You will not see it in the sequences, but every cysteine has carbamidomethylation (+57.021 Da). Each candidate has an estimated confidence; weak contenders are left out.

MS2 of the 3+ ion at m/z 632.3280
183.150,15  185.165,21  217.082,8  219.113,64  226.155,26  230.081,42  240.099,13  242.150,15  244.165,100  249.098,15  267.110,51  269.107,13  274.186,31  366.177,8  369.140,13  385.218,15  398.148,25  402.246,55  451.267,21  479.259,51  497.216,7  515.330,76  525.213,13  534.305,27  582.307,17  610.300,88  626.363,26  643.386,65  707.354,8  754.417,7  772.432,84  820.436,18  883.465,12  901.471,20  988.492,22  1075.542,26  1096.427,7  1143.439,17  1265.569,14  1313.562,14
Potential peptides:
* LVEHMPISSEEQLQVR (prob. 99%)
Modifications: none
Formula: C81H135N23O27S
Theoretical neutral mass: 1893.9618 Da
Share of listed intensity explained: 67%
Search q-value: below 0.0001
Protein: DUF4139 domain-containing protein (LMXM_08_29_2100, E9ALL3)
Residues: 557-572
Organism: Leishmania mexicana
Residues the ladder does not order: L1-H4, V15-R16
Peak identities: 185.165 [a2] | 217.082 [int(SE)] | 242.150 [int(QL)] | 249.098 [int(EH-H2O)] | 267.110 [int(EH)] | 269.107 [int(HM)] | 274.186 [y2] | 366.177 [int(VEH)] | 385.218 [y3-NH3] | 398.148 [int(EHM)] | 402.246 [y3] | 451.267 [a4] | 479.259 [b4] | 497.216 [int(VEHM)] | 515.330 [y4] | 582.307 [a5] | 610.300 [b5] | 626.363 [y5-NH3] | 643.386 [y5] | 707.354 [b6] | 754.417 [y6-H2O] | 772.432 [y6] | 820.436 [b7] | 883.465 [y7-H2O] | 901.471 [y7] | 1075.542 [y9]

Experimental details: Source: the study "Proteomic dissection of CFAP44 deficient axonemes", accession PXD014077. The analysed material came from Leishmania mexicana MHOM/GT/2001/U1103. Promastigotes extracted with 1% octylglucoside, then 1M NaCl; flagellar skeletons purified by sucrose gradient centrifugation; FASP tryptic digestion; LC-MS/MS on Q Exactive; label-free quantitation (SINQ). The sample: strain: MHOM/GT/2001/U1103 Cas9 T7; material: flagellar skeletons (axonemes) of promastigotes; genotype: parental (Cas9 T7); extract: detergent- and salt-insoluble flagellar skeleton fraction. Proteins were digested with trypsin. The measurements used Q Exactive as the mass spectrometer and HCD for fragmentation.